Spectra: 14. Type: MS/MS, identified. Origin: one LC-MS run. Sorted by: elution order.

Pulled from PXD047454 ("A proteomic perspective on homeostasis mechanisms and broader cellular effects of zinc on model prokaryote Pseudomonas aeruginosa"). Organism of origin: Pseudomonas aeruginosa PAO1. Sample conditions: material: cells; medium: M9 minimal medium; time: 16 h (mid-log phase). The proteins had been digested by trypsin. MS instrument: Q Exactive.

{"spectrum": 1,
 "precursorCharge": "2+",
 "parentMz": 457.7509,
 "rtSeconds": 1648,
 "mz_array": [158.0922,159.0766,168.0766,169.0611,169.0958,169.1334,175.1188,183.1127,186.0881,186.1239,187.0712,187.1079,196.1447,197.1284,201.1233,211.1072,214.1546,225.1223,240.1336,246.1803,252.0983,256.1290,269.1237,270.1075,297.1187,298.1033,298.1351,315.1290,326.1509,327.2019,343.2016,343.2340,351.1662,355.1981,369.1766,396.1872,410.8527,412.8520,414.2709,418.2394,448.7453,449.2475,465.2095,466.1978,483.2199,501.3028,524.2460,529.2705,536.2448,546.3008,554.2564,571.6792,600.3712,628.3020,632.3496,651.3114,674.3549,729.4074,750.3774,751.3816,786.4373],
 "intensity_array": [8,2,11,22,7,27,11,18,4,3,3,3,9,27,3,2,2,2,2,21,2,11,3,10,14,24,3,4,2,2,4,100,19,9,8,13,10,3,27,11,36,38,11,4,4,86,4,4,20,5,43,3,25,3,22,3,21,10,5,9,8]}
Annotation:
- 246.1803: y2
- 343.2340: y3
- 414.2709: y4
- 501.3028: y5
- 600.3712: y6
- 729.4074: y7
- 786.4373: y8
- 186.0881: b2
- 315.1290: b3
- 168.0766: b2-H2O
- 169.0611: b2-NH3
- 297.1187: b3-H2O
- 298.1033: b3-NH3
- 396.1872: b4-H2O
- 483.2199: b5-H2O
- 554.2564: b6-H2O
- 651.3114: b7-H2O
- 750.3774: b8-H2O
- 158.0922: a2
- 448.7453: precursor-H2O^2
- 159.0766: SA internal
- 169.0958: AP internal
- 169.1334: PV-CO internal
- 187.0712: GE internal
- 187.1079: VS internal
- 197.1284: PV internal
- 256.1290: SAP internal
- 355.1981: VSAP internal
- 449.2475: precursor-H2O^2 M+1
Candidate: QGEVSAPVK
Confidence: secure

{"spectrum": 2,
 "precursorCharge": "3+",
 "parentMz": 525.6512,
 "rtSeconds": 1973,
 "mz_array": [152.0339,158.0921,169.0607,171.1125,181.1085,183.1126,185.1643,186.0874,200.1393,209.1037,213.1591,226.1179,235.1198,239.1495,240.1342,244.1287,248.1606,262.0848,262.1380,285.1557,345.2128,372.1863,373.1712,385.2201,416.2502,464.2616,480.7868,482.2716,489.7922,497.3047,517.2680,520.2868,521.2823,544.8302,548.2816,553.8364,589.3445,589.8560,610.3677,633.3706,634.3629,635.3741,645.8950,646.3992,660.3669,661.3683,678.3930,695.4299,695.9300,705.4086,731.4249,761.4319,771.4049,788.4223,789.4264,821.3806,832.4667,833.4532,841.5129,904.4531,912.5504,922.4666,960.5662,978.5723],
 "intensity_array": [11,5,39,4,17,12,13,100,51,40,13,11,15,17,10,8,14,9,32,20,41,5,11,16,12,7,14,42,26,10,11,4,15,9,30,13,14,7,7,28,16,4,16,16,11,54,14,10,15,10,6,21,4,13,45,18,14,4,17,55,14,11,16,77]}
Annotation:
- 248.1606: y2
- 385.2201: y3
- 482.2716: y4
- 610.3677: y5
- 978.5723: y9
- 489.7922: y9^2
- 553.8364: y10^2
- 645.8950: y12^2
- 695.4299: y13^2
- 186.0874: b2
- 285.1557: b3
- 464.2616: y4-H2O
- 960.5662: y9-H2O
- 480.7868: y9-H2O^2
- 544.8302: y10-H2O^2
- 169.0607: b2-NH3
- 158.0921: a2
- 497.3047: PGTIK internal
- 646.3992: y12^2 M+1
- 695.9300: y13^2 M+1
Candidate: GQVLAKPGTIKPHTK
Confidence: secure

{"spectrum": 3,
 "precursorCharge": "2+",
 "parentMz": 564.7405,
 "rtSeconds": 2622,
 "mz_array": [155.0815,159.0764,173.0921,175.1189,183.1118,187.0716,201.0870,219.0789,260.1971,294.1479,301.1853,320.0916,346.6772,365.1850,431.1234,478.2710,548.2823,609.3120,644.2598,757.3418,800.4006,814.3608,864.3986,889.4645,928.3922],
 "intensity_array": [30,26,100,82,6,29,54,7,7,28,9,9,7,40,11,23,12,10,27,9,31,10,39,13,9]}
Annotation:
- 294.1479: y2
- 365.1850: y3
- 478.2710: y4
- 609.3120: y5
- 928.3922: y8
- 201.0870: b2
- 301.1853: y3-CH4SO
- 864.3986: y8-CH4SO
- 173.0921: a2
- 159.0764: EG-CO internal
- 187.0716: EG internal
- 219.0789: AM[Oxidation] internal
- 320.0916: GDM[Oxidation] internal
Candidate: AEGDM[Oxidation]MLAM[Oxidation]K
Confidence: probable

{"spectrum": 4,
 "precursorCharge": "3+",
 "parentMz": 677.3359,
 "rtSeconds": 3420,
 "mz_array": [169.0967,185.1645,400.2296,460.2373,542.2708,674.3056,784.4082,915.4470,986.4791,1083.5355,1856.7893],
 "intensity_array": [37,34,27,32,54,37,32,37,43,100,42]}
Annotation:
- 400.2296: y3
- 674.3056: y5
- 915.4470: y7
- 986.4791: y8
- 1083.5355: y9
- 542.2708: y9^2
- 169.0967: PA internal
Candidate: RM[Oxidation]VDKSDVPALQNC[Carbamidomethyl]PQR
Confidence: probable

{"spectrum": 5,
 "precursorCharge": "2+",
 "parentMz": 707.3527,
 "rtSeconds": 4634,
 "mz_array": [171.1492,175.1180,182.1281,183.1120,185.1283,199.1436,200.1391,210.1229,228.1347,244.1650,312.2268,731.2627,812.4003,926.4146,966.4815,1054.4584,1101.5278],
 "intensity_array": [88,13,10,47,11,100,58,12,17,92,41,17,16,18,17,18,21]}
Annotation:
- 244.1650: y2
- 926.4146: y8
- 228.1347: b2
- 210.1229: b2-H2O
- 1054.4584: b9-NH3
- 200.1391: a2
Candidate: QVIFDSHEDVPK
Confidence: probable

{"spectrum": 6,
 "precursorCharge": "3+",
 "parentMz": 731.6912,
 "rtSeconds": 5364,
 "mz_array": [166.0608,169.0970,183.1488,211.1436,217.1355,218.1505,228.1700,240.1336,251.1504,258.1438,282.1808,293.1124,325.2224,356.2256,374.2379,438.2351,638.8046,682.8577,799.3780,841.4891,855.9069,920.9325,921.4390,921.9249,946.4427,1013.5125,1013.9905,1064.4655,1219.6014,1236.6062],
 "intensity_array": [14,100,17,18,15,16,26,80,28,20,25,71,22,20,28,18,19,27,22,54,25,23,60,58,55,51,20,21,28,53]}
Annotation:
- 218.1505: y2
- 374.2379: y4
- 841.4891: y8
- 920.9325: y17^2
- 169.0970: b2
- 240.1336: b3
- 282.1808: PAL internal
Candidate: APALMIDDDTHGDVRPDGVAK
Confidence: probable

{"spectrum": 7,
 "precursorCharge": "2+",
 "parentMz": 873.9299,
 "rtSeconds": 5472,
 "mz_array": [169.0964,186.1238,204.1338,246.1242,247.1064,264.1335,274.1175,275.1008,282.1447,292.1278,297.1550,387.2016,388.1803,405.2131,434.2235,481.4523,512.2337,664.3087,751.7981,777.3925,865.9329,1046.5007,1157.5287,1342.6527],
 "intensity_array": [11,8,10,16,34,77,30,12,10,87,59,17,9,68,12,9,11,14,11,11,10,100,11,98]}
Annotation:
- 204.1338: y2
- 434.2235: y4
- 664.3087: y6
- 777.3925: y7
- 1046.5007: y10
- 1342.6527: y13
- 292.1278: b2
- 405.2131: b3
- 186.1238: y2-H2O
- 1157.5287: y11-NH3
- 274.1175: b2-H2O
- 275.1008: b2-NH3
- 387.2016: b3-H2O
- 388.1803: b3-NH3
- 264.1335: a2
- 169.0964: PA internal
- 297.1550: PAQ internal
- 512.2337: PGDIE internal
Candidate: QYLPAQPGDIETTEGK
Confidence: probable

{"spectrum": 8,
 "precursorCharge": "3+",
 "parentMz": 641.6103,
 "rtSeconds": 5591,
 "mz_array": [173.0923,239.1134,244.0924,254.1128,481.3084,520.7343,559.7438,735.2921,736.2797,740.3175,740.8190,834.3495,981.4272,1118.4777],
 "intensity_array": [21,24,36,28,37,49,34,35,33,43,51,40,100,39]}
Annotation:
- 735.2921: y6
- 834.3495: y7
- 981.4272: y8
- 1118.4777: y9
- 559.7438: y9^2
- 740.3175: y12^2
- 254.1128: b3-H2O
- 173.0923: a2
- 239.1134: TH internal
- 244.0924: EN internal
- 740.8190: y12^2 M+1
Candidate: EAAGDPYTHFVDDENSR
Confidence: probable

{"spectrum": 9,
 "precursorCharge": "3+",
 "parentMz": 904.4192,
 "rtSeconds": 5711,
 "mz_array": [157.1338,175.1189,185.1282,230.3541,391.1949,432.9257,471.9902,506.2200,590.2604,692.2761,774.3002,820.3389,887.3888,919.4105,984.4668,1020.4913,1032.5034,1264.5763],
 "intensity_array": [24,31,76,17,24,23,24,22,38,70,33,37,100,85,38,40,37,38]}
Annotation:
- 175.1189: y1
- 391.1949: y3
- 506.2200: y4
- 692.2761: y6
- 820.3389: y7
- 919.4105: y8
- 1032.5034: y9
- 984.4668: y18^2
- 185.1282: b2
- 157.1338: a2
Candidate: LAEDDEAGERPEPAQALVQADDTDR
Confidence: probable

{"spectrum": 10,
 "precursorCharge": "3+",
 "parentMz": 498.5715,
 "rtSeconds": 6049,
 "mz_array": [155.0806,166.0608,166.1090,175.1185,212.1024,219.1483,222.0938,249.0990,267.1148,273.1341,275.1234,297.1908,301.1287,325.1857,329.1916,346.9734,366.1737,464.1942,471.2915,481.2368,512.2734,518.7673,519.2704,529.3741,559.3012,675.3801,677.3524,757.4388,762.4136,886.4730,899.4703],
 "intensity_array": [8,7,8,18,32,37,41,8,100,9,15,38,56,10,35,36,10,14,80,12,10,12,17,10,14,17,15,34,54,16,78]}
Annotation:
- 471.2915: y5
- 675.3801: y7
- 762.4136: y8
- 899.4703: y9
- 518.7673: y10^2
- 267.1148: a2
- 155.0806: PG internal
- 212.1024: PGG internal
- 273.1341: YH-CO internal
- 275.1234: HH internal
- 301.1287: YH internal
- 325.1857: PGGI internal
- 464.1942: YYH internal
Candidate: MYYHHSGFPGGIK
Confidence: probable
Probable co-eluting peptide: VFPEHEVVMVPGR [z=3] - y1 175.1185, y3 329.1916, y5 559.3012, y7 757.4388, y8 886.4730

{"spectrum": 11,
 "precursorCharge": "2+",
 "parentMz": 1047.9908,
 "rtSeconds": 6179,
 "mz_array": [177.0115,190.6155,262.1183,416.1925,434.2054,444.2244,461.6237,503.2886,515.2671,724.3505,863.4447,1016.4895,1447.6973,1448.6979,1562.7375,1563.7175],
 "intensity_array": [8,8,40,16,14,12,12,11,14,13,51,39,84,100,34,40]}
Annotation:
- 503.2886: y5
- 1447.6973: y14
- 724.3505: y14^2
- 1562.7375: y15
- 262.1183: b3
- 434.2054: b5
- 416.1925: b5-H2O
- 515.2671: b6-H2O
- 1448.6979: y14 M+1
Candidate: GGFATVDPDDSSSDIKLDGAK
Confidence: probable

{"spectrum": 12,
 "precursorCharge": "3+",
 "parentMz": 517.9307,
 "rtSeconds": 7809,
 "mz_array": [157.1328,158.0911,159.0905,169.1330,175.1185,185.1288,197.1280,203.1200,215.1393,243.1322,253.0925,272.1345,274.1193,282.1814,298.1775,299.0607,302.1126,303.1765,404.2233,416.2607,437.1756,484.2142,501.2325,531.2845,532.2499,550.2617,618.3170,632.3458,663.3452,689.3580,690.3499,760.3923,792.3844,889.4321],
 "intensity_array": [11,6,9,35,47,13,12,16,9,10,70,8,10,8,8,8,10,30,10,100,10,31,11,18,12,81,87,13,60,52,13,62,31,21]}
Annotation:
- 175.1185: y1
- 303.1765: y3
- 416.2607: y4
- 531.2845: y5
- 618.3170: y6
- 689.3580: y7
- 760.3923: y8
- 889.4321: y9
- 253.0925: b2
- 437.1756: b4
- 550.2617: b5
- 663.3452: b6
- 792.3844: b7
- 158.0911: y1-NH3
- 532.2499: b5-H2O
- 215.1393: LE-CO internal
- 243.1322: LE internal
- 298.1775: PSL internal
Candidate: HDPSLLEAASDLGAR
Confidence: secure

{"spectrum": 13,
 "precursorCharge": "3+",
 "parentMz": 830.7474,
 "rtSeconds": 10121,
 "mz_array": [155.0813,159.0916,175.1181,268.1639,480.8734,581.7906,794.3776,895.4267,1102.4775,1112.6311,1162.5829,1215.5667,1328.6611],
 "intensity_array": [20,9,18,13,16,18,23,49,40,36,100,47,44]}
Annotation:
- 175.1181: y1
- 794.3776: y7
- 895.4267: y8
- 1162.5829: y11
- 581.7906: y11^2
- 1102.4775: b9
- 1215.5667: b10
- 1328.6611: b11
- 155.0813: PG internal
- 268.1639: LPG internal
- 159.0916: W immonium
Candidate: WIDERGDTEILPGLTSEFGQAR
Confidence: probable

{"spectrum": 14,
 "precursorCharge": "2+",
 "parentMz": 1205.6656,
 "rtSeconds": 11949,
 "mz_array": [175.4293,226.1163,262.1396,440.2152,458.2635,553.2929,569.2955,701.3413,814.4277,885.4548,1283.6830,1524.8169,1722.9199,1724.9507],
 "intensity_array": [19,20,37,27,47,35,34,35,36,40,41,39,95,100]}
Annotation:
- 262.1396: y2
- 458.2635: y4
- 701.3413: y6
- 814.4277: y7
- 885.4548: y8
- 1722.9199: y17
- 569.2955: y5-NH3
- 226.1163: QP internal
- 440.2152: DQPV internal
Candidate: SISSTLVGAAVQQGLLALDQPVDK
Confidence: probable